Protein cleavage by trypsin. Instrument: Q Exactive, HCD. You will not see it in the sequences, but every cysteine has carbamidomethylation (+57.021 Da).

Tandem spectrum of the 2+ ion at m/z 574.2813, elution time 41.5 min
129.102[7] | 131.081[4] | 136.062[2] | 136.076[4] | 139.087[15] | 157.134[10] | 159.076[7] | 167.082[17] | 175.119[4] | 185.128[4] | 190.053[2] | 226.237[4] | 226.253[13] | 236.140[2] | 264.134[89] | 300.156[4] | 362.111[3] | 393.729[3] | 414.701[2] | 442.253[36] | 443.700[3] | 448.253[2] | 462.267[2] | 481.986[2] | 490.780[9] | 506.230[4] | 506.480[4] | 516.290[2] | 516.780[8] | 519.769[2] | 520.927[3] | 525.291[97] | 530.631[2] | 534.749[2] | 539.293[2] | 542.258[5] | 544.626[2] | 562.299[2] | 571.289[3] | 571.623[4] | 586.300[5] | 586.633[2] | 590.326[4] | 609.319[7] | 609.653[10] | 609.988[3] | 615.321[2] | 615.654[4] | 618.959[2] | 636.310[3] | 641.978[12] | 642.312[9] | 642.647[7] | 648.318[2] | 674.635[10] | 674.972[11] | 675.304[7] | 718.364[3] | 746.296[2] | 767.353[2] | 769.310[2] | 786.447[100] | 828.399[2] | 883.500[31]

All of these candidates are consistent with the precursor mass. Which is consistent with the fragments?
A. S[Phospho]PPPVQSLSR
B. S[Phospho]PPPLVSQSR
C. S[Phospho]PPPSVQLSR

A fits best. The number of matched b and y ions is 9 for A, 7 for B and 7 for C.

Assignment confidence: secure
Fragment assignments: 786.45 y7; 525.29 precursor-H3PO4(2+); 264.13 b3-H3PO4; 442.25 y8(2+); 883.50 y8; 167.08 b2-H3PO4; 490.78 y9(2+); 175.12 y1; 590.33 y5; 393.73 y7(2+); 362.11 b3; 462.27 y4